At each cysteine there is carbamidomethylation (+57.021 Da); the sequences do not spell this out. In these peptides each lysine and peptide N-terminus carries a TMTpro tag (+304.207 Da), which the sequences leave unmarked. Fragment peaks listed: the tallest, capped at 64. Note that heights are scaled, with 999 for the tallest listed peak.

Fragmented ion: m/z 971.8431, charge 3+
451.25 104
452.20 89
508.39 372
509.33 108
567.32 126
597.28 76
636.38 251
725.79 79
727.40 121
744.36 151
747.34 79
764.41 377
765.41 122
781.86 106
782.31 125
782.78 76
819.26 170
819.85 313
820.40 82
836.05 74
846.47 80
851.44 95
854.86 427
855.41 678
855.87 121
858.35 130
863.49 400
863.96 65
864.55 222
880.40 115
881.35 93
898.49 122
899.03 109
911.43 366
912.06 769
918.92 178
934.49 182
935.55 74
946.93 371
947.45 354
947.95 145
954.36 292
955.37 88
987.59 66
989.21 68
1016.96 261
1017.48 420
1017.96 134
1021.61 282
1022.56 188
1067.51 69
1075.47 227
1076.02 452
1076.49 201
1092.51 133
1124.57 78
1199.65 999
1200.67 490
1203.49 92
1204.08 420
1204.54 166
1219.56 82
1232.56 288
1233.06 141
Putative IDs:
* FDPDTPLEETMGALASAVQQGK, 99%
Modifications: only the fixed ones
Theoretical neutral mass: 2912.5087 Da
Mass error: -0.4 ppm
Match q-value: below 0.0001
Measured neutral mass: 2912.507 Da
Residues whose order the peaks leave open: F1-D2, P3-T5, P6-E8, E9-G12
Fragment matches: y1 (451.25) | y2 (508.39) | y2 13C (509.33) | b2 (567.32) | y3 (636.38) | y4-NH3 (747.34) | y4 (764.41) | y4 13C (765.41) | b11-H2O(2+) (781.86) | b12(2+) (819.85) | b13(2+) (855.41) | y5 (863.49) | b5 (880.40) | b14(2+) (911.43) | y6 (934.49) | y6 13C (935.55) | b15(2+) (946.93) | y17(2+) (1017.48) | y7 (1021.61) | y7 13C (1022.56) | b18(2+) (1076.02) | y8 (1092.51) | b20(2+) (1204.08) | b8 (1219.56) | b21(2+) (1232.56)

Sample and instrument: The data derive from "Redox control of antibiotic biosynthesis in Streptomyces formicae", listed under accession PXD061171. The sample analysed here came from Streptomyces formicae. Conditions of this sample: material: whole-cell biomass; medium: SFM agar; time: 5 days growth. The peptides result from digestion with trypsin. For these measurements the instrument was Orbitrap Eclipse and fragmentation was done by CID. Fragment masses are of low resolution, good to about 0.5 m/z.